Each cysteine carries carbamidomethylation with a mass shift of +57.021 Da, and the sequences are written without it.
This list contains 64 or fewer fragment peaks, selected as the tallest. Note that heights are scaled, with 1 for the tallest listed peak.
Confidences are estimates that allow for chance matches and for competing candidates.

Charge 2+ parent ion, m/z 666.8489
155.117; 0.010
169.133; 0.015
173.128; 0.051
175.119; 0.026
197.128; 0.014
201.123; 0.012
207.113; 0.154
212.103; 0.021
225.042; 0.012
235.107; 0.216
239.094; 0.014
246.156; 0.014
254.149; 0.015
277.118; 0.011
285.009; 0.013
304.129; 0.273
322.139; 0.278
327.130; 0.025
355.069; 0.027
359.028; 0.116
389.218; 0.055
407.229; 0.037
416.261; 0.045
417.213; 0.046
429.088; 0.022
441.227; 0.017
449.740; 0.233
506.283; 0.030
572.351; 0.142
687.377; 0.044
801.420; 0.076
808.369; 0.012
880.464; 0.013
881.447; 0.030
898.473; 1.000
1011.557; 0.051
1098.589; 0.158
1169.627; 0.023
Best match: YASLPNDGVGLAR (near certain)
Mods: none
Chemical formula: C58H93N17O19
Calculated monoisotopic mass: 1331.6834 Da
Precursor mass error: -0.1 ppm
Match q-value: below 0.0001
Protein match: Phosphoenolpyruvate synthase (ppsA, O67899)
Location: 511-523
Interpreted peaks:
155.117; 0.010 ?
169.133; 0.015 ?
173.128; 0.051 internal SL-CO
175.119; 0.026 y1
197.128; 0.014 ?
201.123; 0.012 internal SL
207.113; 0.154 a2
212.103; 0.021 internal PN
225.042; 0.012 ?
235.107; 0.216 b2
239.094; 0.014 ?
246.156; 0.014 y2
254.149; 0.015 ?
277.118; 0.011 ?
285.009; 0.013 ?
304.129; 0.273 b3-H2O
322.139; 0.278 b3
327.130; 0.025 internal PND
355.069; 0.027 ?
359.028; 0.116 ?
389.218; 0.055 ?
407.229; 0.037 ?
416.261; 0.045 y4
417.213; 0.046 b4-H2O
429.088; 0.022 ?
441.227; 0.017 y9-NH3++
449.740; 0.233 y9++
506.283; 0.030 y10++
572.351; 0.142 y6
687.377; 0.044 y7
801.420; 0.076 y8
808.369; 0.012 ?
880.464; 0.013 y9-H2O
881.447; 0.030 y9-NH3
898.473; 1.000 y9
1011.557; 0.051 y10
1098.589; 0.158 y11
1169.627; 0.023 y12

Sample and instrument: The sample derives from Aquifex aeolicus. Experimental condition: strain: VF5; material: cells; medium: SME mineral medium with H2/CO2 and thiosulfate; time: late exponential phase; extract: soluble fraction. Protein cleavage by trypsin. Note that the data were acquired on Q Exactive with HCD fragmentation.